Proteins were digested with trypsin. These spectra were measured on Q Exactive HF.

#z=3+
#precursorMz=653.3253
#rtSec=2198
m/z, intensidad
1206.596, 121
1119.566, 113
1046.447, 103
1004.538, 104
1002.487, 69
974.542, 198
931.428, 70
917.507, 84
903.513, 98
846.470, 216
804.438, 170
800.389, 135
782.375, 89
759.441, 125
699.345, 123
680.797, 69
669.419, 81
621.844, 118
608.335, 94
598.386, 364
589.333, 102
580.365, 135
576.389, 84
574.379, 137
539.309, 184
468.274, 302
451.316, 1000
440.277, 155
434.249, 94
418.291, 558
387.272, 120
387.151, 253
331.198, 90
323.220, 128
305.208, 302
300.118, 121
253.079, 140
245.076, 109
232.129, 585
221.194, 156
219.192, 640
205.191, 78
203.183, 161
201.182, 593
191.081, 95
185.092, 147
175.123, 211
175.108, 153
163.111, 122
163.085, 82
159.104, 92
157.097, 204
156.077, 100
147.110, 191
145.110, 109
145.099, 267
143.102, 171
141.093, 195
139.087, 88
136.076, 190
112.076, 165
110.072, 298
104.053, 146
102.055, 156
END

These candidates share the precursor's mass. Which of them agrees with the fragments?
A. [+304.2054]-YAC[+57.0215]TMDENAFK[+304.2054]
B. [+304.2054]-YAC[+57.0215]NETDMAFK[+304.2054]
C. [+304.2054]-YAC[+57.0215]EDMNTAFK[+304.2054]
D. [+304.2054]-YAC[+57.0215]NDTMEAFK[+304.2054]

A fits best. Matched b and y ions per candidate: 9 for A, 6 for B, 6 for C and 6 for D.

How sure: 0.99
Peak identities: y1+ +K[+304.2054] at 451.316 | y2+ +F at 598.386 | y3+ +A at 669.419 | b1+ +[+304.2054]-Y at 468.274 | b2+ +A at 539.309 | b3+ +C[+57.0215] at 699.345 | b4+ +T at 800.389 | b5+ +M at 931.428 | b6+ +D at 1046.447 | b4-H2O+ at 782.375 | a1+ at 440.277 | immonium E at 102.055 | immonium M at 104.053 | immonium Y at 136.076